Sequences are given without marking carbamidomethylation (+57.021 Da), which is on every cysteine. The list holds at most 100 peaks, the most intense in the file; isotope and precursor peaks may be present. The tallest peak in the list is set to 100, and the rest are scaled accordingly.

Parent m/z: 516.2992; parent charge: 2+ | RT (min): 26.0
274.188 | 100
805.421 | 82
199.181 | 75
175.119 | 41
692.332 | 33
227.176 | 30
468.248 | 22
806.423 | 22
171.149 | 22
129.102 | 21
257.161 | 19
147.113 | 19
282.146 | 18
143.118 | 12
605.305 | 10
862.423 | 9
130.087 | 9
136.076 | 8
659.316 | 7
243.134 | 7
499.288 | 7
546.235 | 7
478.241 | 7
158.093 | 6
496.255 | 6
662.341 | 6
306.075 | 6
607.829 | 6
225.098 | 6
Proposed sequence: LILSHSAYK (99%)
Modified residues: none; Chemical formula: C48H78N12O13; Error: +2.6 ppm; Explained intensity: 54%; Backbone bonds with an ion: 5 of 8; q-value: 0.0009; Protein match: PtrB, protease (ptrB, Q57EG6); Position in protein: 333-341
Explained peaks: 129.102 is y1-H2O; 130.087 is y1-NH3; 136.076 is imm(Y); 147.113 is y1; 199.181 is a2; 225.098 is internal SH; 227.176 is b2; 468.248 is y4; 605.305 is y5; 692.332 is y6; 805.421 is y7; 806.423 is y7+i

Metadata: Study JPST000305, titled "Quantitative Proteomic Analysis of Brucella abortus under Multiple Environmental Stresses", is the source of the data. Taxon: Brucella abortus. Experimental condition: strain: 104-M; material: cells. Proteins were digested with trypsin. Run on Q Exactive.